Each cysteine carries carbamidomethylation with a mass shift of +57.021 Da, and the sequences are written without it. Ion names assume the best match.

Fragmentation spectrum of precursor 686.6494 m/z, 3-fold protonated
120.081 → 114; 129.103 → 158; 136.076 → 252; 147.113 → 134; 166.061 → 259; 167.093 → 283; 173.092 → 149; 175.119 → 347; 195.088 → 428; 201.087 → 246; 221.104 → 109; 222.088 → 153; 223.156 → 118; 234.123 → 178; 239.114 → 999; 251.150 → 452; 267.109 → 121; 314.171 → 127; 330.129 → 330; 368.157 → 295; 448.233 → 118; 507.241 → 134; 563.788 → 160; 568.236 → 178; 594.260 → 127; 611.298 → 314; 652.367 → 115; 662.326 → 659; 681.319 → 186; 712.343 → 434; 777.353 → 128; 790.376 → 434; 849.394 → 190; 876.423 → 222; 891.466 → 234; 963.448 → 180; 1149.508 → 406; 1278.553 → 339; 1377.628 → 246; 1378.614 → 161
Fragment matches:
  136.076 immonium Y
  173.092 int(EA-CO)
  175.119 y1
  201.087 int(EA)
  221.104 b2-H2O
  239.114 b2
  267.109 int(HE)
  314.171 int(AEI)
  330.129 int(EAE)
  368.157 b3
  448.233 y3
  568.236 b5
  611.298 y4
  681.319 b6
  712.343 y5
  849.394 y6
  963.448 y7
  1149.508 y9
  1278.553 y10
  1377.628 y11
Leading candidate: THEAEIVEGENHTYCIR
Posterior probability: 99%
Molecular formula: C86H132N26O31S; Calculated mass: 2056.9273 Da; Mass error: -0.4 ppm; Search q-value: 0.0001; Protein match: Filamin-A (Flna, Q8BTM8); Residues: 2185-2201; Organism: Mus musculus

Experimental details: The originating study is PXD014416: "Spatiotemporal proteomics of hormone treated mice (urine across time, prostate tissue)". Sample origin: Mus musculus. Sample conditions: material: prostate; treatment: untreated; time: 8 weeks. Proteins were proteolysed with trypsin. Acquired on Q Exactive with HCD.